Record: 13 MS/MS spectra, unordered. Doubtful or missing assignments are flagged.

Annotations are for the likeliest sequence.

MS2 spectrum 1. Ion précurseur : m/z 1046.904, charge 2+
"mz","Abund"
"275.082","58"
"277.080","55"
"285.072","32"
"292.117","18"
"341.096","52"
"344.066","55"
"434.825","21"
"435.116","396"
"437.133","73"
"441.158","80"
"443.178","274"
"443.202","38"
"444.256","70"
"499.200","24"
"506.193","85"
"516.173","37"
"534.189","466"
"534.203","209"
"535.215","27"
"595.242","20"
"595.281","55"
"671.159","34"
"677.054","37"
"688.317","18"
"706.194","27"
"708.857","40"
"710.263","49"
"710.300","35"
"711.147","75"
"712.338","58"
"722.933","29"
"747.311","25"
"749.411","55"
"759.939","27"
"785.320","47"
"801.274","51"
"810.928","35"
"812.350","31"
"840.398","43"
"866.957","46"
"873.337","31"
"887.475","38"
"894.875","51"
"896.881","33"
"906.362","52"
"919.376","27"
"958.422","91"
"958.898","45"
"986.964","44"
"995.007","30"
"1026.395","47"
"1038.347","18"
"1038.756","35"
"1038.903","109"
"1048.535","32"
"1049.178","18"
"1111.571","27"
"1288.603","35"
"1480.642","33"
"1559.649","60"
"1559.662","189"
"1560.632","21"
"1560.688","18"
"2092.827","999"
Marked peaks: {"b(2)": 275.082, "b(3)": 435.116, "a(4)": 506.193, "b(4)-H2O": 516.173, "b(4)": 534.189, "y(4)": 595.242, "y(5)": 710.263, "b(7)": 785.320, "y(6)": 873.337, "y(8)-H2O": 1026.395, "y(13)": 1559.649, "prec": 2092.827}
Best candidate: C(+57.02)NC(+57.02)VPPGTYGNYDKC(+57.02)QC(+57.02)
Assignment confidence: 0.90
Runners-up: none found
Modifications: carbamidomethylation on C1, carbamidomethylation on C3, carbamidomethylation on C15 and carbamidomethylation on C17 | Bond coverage: 7 of 16

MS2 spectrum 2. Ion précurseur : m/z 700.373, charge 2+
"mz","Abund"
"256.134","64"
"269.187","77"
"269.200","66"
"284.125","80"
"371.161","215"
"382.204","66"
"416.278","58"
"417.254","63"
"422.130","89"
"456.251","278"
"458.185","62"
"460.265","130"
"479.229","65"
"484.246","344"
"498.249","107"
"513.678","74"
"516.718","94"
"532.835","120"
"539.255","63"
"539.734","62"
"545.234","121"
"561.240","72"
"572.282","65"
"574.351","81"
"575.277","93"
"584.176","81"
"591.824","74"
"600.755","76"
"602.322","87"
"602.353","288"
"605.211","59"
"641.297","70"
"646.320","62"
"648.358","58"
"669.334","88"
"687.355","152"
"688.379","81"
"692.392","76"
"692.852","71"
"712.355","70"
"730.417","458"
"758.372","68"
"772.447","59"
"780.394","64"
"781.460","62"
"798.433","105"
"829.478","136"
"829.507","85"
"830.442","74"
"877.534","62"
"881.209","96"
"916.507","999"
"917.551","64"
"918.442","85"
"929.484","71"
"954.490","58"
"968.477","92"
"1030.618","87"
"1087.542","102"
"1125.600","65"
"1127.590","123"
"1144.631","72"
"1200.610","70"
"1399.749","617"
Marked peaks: {"b(3)": 256.134, "b(4)": 371.161, "a(5)": 456.251, "b(5)": 484.246, "y(4)": 602.353, "y(11)-NH3++": 648.358, "y(5)": 730.417, "b(8)-H2O": 780.394, "y(6)": 829.478, "y(7)": 916.507, "y(9)-NH3": 1127.590, "y(9)": 1144.631, "prec": 1399.749}
Best candidate: SPADISVQWLQR
Assignment confidence: 0.80
Runners-up: something else (prob. 0.20)

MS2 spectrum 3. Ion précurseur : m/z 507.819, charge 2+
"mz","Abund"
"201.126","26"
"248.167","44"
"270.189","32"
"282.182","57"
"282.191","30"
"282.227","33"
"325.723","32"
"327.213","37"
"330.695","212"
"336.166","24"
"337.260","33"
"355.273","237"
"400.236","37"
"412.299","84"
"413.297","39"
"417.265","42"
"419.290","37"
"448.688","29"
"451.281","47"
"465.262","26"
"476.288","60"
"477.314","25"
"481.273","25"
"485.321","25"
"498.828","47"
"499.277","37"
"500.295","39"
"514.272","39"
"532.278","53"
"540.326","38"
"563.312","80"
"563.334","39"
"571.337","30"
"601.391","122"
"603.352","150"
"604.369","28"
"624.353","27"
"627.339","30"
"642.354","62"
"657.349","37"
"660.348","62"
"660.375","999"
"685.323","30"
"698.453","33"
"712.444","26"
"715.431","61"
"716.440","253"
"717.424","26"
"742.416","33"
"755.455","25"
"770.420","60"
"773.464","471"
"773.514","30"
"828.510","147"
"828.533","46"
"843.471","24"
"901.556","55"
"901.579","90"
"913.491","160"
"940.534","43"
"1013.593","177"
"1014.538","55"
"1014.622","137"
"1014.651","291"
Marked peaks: {"y(6)++": 330.695, "b(3)-H2O": 337.260, "b(3)": 355.273, "y(8)++": 451.281, "y(4)": 476.288, "y(6)": 660.375, "y(7)-H2O": 755.455, "y(7)": 773.464, "y(8)": 901.556}
Best candidate: IKLPSGSK(+57.02)K
Assignment confidence: 0.65
Runners-up: something else (prob. 0.35)

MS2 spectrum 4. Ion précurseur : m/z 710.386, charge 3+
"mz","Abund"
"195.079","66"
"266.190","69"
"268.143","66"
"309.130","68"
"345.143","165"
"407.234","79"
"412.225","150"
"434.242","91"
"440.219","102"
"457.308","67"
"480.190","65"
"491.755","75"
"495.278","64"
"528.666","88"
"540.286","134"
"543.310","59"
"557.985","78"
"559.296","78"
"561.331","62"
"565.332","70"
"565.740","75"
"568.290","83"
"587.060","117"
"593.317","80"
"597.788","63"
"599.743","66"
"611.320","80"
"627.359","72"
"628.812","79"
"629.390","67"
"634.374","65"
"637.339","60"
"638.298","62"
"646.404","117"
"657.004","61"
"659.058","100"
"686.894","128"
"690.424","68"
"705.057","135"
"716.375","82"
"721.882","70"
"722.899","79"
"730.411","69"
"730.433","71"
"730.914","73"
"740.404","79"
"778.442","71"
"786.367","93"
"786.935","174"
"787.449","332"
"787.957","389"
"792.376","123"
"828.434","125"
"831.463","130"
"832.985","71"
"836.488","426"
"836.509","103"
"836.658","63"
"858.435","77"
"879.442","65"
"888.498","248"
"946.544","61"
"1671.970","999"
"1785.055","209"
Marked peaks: {"b(3)": 345.143, "b(4)-H2O": 440.219, "y(6)": 646.404, "y(12)++": 686.894, "y(13)++": 730.411, "y(13)++ 13C": 730.914, "y(14)-NH3++": 778.442, "y(15)++": 836.488, "y(8)": 888.498, "y(15)": 1671.970, "y(16)": 1785.055}
Best candidate: ETNLVISK(+57.02)AEVNQGNTVKK
Assignment confidence: 0.25
Runners-up: ETNLVISKAE(+57.02)VNQGNTVKK (prob. 0.10); something else (prob. 0.65)

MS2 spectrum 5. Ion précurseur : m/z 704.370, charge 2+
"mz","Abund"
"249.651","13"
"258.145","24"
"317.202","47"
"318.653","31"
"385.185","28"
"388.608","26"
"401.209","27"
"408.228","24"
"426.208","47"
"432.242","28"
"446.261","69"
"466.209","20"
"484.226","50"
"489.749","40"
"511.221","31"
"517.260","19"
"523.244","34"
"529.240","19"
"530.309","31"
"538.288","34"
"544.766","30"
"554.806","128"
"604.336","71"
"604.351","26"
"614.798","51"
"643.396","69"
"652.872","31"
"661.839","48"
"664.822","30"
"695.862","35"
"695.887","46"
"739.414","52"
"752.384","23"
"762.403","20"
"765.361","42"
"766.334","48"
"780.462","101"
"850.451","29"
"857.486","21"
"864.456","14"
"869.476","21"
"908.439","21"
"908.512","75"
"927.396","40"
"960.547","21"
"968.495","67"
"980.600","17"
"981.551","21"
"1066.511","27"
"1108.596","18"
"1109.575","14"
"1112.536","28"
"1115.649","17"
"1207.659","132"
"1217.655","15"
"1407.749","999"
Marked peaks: {"y(3)": 317.202, "internal-EAQH": 466.209, "y(5)": 530.309, "y(10)++": 554.806, "y(11)++": 604.336, "y(6)": 643.396, "prec-NH3++": 695.862, "b(7)": 765.361, "y(7)": 780.462, "y(8)": 908.512, "y(10)": 1108.596, "y(11)": 1207.659, "prec": 1407.749}
Best candidate: AEVEAQHIVNAAR
Assignment confidence: 0.99
Runners-up: none found
Modifications: none | Bond coverage: 7 of 12

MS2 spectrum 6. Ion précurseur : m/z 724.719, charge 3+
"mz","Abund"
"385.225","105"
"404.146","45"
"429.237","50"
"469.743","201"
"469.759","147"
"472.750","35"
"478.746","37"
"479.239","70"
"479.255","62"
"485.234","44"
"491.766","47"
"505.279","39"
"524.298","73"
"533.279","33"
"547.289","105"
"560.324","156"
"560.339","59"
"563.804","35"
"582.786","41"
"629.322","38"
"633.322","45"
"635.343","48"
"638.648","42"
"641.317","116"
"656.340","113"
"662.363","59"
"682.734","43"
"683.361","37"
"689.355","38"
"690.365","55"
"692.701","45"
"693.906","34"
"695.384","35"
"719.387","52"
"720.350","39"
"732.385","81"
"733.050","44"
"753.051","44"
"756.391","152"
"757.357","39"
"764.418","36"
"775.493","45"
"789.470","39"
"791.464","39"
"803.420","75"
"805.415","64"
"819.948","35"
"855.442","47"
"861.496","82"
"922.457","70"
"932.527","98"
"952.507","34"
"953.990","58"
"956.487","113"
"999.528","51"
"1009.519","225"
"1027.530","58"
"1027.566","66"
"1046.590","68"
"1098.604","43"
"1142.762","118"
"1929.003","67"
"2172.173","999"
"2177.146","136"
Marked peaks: {"b(3)": 385.225, "b(9)-H2O++": 469.743, "b(9)++": 478.746, "b(11)++": 563.804, "b(13)++": 656.340, "y(6)": 662.363, "b(14)-NH3++": 683.361, "b(8)": 855.442, "y(8)": 861.496, "y(9)": 932.527, "b(9)": 956.487, "y(20)-H2O++": 999.528, "b(10)-H2O": 1009.519, "b(10)": 1027.530, "y(10)": 1046.590, "b(19)": 1929.003, "prec": 2172.173}
Best candidate: RIN(+0.98)GEANVTAVNAAKDFGVPK
Assignment confidence: 0.85
Runners-up: something else (prob. 0.15)
Modifications: deamidation on N3 | Bond coverage: 9 of 20

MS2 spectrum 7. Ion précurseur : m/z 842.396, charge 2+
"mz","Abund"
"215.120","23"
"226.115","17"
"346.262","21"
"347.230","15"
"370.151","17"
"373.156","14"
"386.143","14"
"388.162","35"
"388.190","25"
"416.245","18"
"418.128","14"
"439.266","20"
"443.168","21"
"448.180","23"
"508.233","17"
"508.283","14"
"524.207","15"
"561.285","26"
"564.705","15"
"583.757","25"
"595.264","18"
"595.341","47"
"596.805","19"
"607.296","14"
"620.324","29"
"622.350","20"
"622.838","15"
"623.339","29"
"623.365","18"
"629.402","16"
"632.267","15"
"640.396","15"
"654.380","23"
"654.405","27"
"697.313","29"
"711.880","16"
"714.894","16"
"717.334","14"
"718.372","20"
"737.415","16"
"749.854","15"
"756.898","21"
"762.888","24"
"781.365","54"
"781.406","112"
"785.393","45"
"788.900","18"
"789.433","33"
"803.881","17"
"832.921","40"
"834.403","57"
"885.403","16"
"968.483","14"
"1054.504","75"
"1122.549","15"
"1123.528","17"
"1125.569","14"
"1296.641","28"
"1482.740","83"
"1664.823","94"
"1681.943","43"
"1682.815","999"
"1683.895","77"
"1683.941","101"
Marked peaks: {"b(3)-H2O": 370.151, "b(3)": 388.162, "y(4)": 508.283, "y(10)++": 620.324, "b(6)": 717.334, "y(13)++": 785.393, "b(7)-H2O": 885.403, "y(9)": 1054.504, "y(11)": 1296.641, "y(12)": 1482.740}
Best candidate: NSWGK(+57.02)SWGESGYLR
Assignment confidence: 0.40
Runners-up: something else (prob. 0.60)

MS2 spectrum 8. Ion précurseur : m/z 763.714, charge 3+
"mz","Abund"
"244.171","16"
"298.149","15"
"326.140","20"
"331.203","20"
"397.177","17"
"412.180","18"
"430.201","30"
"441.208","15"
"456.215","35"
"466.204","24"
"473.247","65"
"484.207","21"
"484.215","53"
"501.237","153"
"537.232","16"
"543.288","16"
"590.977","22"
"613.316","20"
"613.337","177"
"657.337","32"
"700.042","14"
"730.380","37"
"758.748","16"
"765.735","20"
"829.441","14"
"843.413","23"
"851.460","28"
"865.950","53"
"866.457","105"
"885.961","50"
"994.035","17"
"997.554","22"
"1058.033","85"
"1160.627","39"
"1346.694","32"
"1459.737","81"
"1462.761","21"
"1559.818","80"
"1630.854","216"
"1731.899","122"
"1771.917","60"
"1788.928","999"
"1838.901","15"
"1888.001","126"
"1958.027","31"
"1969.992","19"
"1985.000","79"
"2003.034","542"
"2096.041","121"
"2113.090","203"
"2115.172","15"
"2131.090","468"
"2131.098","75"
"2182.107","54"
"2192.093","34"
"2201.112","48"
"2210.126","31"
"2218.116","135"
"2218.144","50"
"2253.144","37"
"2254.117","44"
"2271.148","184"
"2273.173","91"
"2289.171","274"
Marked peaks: no assignments
Best candidate: unknown

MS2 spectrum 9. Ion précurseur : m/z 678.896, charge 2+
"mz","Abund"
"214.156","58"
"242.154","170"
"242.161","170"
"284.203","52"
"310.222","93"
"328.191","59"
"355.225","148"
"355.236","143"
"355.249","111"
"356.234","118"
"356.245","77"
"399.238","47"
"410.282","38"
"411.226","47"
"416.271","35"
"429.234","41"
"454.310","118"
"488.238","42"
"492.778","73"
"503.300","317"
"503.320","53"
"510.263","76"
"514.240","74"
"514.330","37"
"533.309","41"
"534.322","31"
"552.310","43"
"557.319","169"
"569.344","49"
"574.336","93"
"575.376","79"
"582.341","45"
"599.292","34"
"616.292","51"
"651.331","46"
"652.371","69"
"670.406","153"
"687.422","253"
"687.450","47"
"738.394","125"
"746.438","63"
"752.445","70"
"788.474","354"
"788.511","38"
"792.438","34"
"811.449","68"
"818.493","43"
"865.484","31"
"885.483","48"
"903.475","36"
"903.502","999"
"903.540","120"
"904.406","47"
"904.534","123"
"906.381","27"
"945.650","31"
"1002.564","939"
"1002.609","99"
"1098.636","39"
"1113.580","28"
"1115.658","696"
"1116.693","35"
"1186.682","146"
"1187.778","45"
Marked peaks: {"a(2)": 214.156, "b(2)": 242.154, "internal-ALV": 284.203, "internal-LVD": 328.191, "b(3)": 355.236, "y(3)-NH3": 399.238, "y(3)": 416.271, "b(4)": 454.310, "y(9)-H2O++": 492.778, "y(4)": 503.300, "y(5)-NH3": 557.319, "b(5)": 569.344, "y(5)": 574.336, "b(6)-H2O": 652.371, "y(6)-NH3": 670.406, "y(6)": 687.422, "y(7)": 788.474, "y(8)-H2O": 885.483, "y(8)": 903.502, "y(9)": 1002.564, "y(10)-NH3": 1098.636, "y(10)": 1115.658, "y(11)": 1186.682}
Best candidate: (+57.02)-IALVDTLASQIR
Assignment confidence: 0.80
Runners-up: something else (prob. 0.20)

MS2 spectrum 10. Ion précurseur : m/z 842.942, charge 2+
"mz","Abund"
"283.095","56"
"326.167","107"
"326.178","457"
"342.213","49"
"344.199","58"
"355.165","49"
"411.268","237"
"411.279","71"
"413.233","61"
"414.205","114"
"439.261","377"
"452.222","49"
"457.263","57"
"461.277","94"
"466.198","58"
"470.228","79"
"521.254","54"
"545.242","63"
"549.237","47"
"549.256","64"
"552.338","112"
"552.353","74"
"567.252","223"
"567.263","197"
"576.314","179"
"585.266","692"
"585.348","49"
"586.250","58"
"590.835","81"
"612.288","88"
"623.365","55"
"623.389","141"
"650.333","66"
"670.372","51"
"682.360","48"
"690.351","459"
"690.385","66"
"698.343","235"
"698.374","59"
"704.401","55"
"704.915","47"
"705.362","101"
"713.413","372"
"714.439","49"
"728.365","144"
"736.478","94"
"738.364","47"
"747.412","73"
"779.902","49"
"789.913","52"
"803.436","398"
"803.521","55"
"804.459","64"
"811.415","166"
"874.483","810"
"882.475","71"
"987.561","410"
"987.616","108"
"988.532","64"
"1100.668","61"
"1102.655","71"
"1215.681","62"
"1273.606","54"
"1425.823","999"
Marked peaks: {"internal-PLD": 326.178, "internal-AIND": 414.205, "internal-PLDI": 439.261, "b(4)-H2O": 452.222, "y(5)": 461.277, "b(4)": 470.228, "b(5)-H2O": 567.252, "y(6)": 576.314, "b(5)": 585.266, "internal-PLDIIA": 623.389, "y(7)": 690.351, "b(6)": 698.343, "y(14)-H2O++": 704.401, "y(14)++": 713.413, "y(8)": 803.436, "y(9)": 874.483, "b(8)": 882.475, "y(10)": 987.561, "y(12)": 1215.681, "y(14)": 1425.823}
Best candidate: (+57.02)-DSPLDIIAINDTGGVK
Assignment confidence: 0.30
Runners-up: D(+57.02)SPLDIIAINDTGGVK (prob. 0.05); something else (prob. 0.65)

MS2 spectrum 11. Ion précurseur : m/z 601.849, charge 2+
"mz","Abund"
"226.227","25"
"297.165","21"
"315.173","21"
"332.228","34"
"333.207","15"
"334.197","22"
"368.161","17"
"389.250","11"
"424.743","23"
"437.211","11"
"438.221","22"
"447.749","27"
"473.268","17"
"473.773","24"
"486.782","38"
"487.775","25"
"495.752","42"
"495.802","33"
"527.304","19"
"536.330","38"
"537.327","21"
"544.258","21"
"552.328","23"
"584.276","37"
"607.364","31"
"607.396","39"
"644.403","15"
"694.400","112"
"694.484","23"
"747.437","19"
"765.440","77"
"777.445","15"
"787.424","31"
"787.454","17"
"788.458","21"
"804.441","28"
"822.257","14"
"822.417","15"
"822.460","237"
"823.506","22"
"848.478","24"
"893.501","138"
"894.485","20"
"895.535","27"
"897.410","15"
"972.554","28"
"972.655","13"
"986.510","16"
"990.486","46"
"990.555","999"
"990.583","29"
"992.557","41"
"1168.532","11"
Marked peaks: {"y(2)": 332.228, "y(3)": 389.250, "y(10)-H2O++": 486.782, "y(4)": 536.330, "y(11)++": 552.328, "y(5)": 607.364, "y(6)": 694.400, "y(7)-H2O": 747.437, "y(7)": 765.440, "y(8)-H2O": 804.441, "y(8)": 822.460, "y(9)": 893.501, "y(10)-H2O": 972.554, "y(10)": 990.555}
Best candidate: VIPAGASAFGK(+57.02)K
Assignment confidence: 0.70
Runners-up: VIPAGASAFGKK(+57.02) (prob. 0.05); something else (prob. 0.25)

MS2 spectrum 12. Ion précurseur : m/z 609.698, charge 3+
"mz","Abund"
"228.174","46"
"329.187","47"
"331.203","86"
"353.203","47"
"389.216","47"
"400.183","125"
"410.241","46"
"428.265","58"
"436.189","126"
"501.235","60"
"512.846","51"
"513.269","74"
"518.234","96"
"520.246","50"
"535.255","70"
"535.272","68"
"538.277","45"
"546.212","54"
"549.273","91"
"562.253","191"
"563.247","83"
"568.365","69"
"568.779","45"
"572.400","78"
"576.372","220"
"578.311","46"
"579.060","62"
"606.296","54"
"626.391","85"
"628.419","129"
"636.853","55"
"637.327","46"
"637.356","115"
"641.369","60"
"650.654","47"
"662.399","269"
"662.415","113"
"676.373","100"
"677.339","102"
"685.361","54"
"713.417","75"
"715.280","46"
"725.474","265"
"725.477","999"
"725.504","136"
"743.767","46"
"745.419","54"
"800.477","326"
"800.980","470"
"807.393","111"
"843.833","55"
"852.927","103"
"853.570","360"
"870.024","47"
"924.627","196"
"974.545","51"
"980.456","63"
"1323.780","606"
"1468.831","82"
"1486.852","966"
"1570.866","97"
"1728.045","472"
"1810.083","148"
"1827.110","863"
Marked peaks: {"b(2)": 228.174, "y(11)++": 576.372, "y(6)": 628.419, "y(13)++": 662.399, "b(6)": 676.373, "y(7)": 725.474, "y(15)++": 800.477, "y(15)++ 13C": 800.980, "y(8)": 853.570, "b(9)": 974.545, "y(13)": 1323.780, "y(14)-H2O": 1468.831, "y(14)": 1486.852, "y(16)": 1728.045, "prec": 1827.110}
Best candidate: VKIYGDQVAKPGAIIVR
Assignment confidence: 0.99
Runners-up: none found
Modifications: none | Bond coverage: 8 of 16

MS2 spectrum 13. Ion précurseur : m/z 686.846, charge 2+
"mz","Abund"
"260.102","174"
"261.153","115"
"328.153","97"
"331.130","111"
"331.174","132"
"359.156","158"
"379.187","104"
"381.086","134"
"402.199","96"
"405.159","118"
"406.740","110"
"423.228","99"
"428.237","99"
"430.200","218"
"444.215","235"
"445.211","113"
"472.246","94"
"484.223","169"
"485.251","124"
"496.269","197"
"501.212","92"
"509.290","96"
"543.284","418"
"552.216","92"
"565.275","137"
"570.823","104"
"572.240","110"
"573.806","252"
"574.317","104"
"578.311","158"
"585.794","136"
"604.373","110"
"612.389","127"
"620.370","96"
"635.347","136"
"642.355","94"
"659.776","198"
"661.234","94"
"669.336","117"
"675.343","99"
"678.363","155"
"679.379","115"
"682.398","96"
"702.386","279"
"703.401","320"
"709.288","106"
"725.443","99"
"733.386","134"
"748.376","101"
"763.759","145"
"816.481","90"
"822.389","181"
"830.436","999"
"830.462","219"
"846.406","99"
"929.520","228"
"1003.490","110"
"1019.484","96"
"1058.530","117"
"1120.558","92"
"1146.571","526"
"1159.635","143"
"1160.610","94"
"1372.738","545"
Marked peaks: {"b(5)": 444.215, "b(6)": 543.284, "y(11)-H2O++": 585.794, "y(6)": 733.386, "y(7)": 830.436, "y(8)": 929.520}
Best candidate: IASGDVPETIEGK(+57.02)
Assignment confidence: 0.10
Runners-up: IASGDVPE(+57.02)TIEGK (prob. 0.10); IASGDVPETIE(+57.02)GK (prob. 0.05); something else (prob. 0.75)

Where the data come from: The sample under study is from Arabidopsis thaliana. The study seeks proteins that interact with the kinase BSK1 in Arabidopsis. Recorded for this sample: material: seedlings; time: 10 days; extract: anti-GFP immunoprecipitation. Protease for the digest: trypsin. Peptides were fragmented with CID and the spectra were recorded on timsTOF Pro.